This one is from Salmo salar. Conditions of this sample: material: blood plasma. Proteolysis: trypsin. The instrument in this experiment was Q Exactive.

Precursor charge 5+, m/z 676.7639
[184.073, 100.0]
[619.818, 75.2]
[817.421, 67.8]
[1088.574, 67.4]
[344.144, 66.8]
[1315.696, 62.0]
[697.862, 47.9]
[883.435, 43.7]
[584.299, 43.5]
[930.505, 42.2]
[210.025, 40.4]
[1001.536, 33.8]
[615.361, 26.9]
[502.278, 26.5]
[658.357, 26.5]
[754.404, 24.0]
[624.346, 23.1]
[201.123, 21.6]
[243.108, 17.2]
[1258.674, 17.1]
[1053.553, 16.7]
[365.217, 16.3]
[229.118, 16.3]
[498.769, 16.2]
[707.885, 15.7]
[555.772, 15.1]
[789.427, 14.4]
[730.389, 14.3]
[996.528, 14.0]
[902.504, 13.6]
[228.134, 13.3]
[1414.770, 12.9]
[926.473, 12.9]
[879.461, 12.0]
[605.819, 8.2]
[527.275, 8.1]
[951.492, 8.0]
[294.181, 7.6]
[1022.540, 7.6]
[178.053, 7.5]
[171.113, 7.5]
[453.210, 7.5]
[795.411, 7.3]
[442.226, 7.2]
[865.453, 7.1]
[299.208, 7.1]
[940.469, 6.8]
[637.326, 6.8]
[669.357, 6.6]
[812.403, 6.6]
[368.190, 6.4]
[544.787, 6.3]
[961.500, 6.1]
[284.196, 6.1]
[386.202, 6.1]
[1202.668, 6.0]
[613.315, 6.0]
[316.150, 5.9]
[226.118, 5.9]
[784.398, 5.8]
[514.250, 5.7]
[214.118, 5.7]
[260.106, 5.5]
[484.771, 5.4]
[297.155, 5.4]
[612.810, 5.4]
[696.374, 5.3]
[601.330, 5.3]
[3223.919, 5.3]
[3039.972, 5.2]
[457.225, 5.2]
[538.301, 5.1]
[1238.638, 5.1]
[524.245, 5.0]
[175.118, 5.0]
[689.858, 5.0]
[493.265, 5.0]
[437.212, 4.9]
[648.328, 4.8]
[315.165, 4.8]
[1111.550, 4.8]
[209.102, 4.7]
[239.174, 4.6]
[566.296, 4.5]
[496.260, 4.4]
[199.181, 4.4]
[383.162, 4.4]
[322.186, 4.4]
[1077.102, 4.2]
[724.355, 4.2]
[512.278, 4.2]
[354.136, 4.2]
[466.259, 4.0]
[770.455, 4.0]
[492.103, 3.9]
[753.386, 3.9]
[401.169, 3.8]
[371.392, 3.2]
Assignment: KHGSTIM(ox)GAIGNAVGVIDDLVGGLSALSDLHAFK
ID confidence: 90%
Alternative assignments: -
Modified residues: oxidation on M7; Formula: C148H243N41O47S; Mass error: +6.7 ppm; Share of listed intensity explained: 43%; Species: Salmo salar; Order taken from the database: K1-I6, M7-I17, D18-L20, F33-K34
Fragment matches: [(214.118, "int(VGG)"), (228.134, "int(AVG)"), (243.108, "int(GNA)"), (294.181, "y2"), (315.165, "int(GGLS)"), (316.150, "int(LSD)"), (322.186, "int(LHA)"), (344.144, "int(IDD)"), (365.217, "y3"), (437.212, "int(DLHA)"), (453.210, "int(SDLH)"), (502.278, "y4"), (544.787, "y10²⁺"), (601.330, "y11²⁺"), (615.361, "y5"), (624.346, "b6"), (658.357, "y13²⁺"), (707.885, "y14²⁺"), (730.389, "y6"), (817.421, "y7"), (879.461, "y17²⁺"), (930.505, "y8"), (1001.536, "y9"), (1088.574, "y10"), (1258.674, "y12"), (1315.696, "y13"), (1414.770, "y14")]